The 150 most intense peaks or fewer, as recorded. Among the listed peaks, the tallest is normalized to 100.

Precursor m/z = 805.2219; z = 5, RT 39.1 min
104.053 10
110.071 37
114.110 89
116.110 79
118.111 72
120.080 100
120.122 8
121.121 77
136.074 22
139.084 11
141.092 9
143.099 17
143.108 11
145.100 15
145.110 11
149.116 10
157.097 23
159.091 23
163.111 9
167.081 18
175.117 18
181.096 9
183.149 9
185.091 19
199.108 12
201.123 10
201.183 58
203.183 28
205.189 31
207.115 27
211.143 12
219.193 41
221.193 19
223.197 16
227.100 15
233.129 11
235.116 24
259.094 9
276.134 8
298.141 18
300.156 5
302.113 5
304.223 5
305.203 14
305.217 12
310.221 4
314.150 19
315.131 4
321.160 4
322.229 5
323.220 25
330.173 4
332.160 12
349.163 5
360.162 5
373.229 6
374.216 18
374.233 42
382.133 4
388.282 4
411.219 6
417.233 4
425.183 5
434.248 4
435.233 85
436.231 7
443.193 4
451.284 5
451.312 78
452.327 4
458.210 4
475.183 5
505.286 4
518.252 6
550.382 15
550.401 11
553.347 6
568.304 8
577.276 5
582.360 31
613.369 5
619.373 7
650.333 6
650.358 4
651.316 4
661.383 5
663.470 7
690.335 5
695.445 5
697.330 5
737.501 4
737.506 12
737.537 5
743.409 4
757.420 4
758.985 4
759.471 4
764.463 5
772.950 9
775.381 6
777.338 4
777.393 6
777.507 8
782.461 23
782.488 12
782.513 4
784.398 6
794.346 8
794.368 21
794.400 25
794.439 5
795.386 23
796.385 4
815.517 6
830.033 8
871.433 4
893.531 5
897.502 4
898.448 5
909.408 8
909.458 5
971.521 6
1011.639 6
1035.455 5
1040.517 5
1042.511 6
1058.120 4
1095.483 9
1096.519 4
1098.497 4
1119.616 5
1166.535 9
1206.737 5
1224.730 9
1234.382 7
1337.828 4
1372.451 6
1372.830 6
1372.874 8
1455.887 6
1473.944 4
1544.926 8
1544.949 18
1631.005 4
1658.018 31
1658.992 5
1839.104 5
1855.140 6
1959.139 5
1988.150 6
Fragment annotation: 175.117 (y1), 435.233 (y3), 697.330 (y5), 349.163 (y5^2), 794.368 (y6), 909.408 (y7), 1095.483 (y8), 1166.535 (y9), 737.506 (b1), 1372.874 (b7), 1544.926 (b9), 1658.018 (b10), 553.347 (b10^3), 619.373 (b12^3), 1058.120 (b14^2), 321.160 (y2-NH3), 777.338 (y6-NH3), 1455.887 (b8-H2O), 764.463 (b9-NH3^2), 1839.104 (b12-NH3), 475.183 (int DPFD), 104.053 (imm M), 136.074 (imm Y), 159.091 (imm W), 114.110 (reporter ion), 116.110 (reporter ion), 118.111 (reporter ion), 120.122 (reporter ion), 121.121 (reporter ion)
Match: [iTRAQ8plex]-K[iTRAQ8plex]PGRLPDTALPTMQNGAAVTDLAWDPFDPYR (good)
Elemental formula: C167[13C]14H281N47[15N]2O52S
Precursor error: -6.2 ppm
Intensity explained: 31%
Bonds covered: 13 of 30
Protein's organism: Felis catus
Precursor neutral mass: 4021.073 Da
Order not fixed by the main ion series: P2-D7, T8-A9, P11-T12, M13-Q14, N15-L22, F27-D28, P29-Y30

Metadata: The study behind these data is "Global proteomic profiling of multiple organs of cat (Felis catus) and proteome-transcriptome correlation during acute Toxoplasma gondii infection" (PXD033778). Sampled organism(s): Felis catus. The sample was digested using trypsin. Note that the instrument was TripleTOF 5600.